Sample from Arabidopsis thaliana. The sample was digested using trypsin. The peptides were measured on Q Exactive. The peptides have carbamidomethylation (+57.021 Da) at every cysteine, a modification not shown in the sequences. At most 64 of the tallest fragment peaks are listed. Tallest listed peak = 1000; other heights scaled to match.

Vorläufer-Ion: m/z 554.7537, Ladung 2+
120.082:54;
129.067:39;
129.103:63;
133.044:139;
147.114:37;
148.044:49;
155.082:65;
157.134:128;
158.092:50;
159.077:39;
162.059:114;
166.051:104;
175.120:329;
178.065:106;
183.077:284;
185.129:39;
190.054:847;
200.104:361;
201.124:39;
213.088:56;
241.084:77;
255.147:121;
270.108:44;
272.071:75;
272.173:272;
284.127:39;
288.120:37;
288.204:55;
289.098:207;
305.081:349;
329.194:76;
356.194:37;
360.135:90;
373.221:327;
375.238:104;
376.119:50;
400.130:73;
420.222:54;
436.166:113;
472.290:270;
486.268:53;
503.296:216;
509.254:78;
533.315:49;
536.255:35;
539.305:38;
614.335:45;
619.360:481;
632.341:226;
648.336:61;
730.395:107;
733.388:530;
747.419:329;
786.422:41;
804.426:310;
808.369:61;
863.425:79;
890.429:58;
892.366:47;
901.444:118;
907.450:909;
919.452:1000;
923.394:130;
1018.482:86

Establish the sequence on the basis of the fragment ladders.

The 2+ precursor ion, m/z 554.7537, has neutral mass 1107.493 Da.

y fragments, read from the C-terminus, starting with one water and one proton (19.018):
y1 175.120: +156.102 = R
y2 288.204: +113.084 = L/I
y3 375.238: +87.034 = S
y4 503.296: +128.058 = Q
y5 632.341: +129.045 = E
y6 733.388: +101.047 = T
y7 804.426: +71.038 = A
y8 919.452: +115.026 = D
Gap from the last y ion to MH+: 189.05 = M(+15.99) with the terminal +42.01

Beginning at a proton (1.007), read the b ions from the N-terminus:
b1 190.054: +189.047 = M(+15.99) with the terminal +42.01
b2 305.081: +115.027 = D
b3 376.119: +71.038 = A

The assignment is (ac)-M(ox)DATEQSLR, and calculation gives its mass as 1107.487 Da. Note that the steps do not separate L from I.

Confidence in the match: almost certain
Assigned peaks: {"y1-NH3": 158.09, "a1": 162.06, "y1": 175.12, "b1": 190.05, "internal SL": 201.12, "b2-CH4SO": 241.08, "internal DAT-H2O": 270.11, "internal DAT": 288.12, "y2": 288.20, "b2": 305.08, "y3": 375.24, "b3": 376.12, "y4-NH3": 486.27, "y4": 503.30, "y5": 632.34, "y6": 733.39, "y7": 804.43, "y8-H2O": 901.44, "y8": 919.45}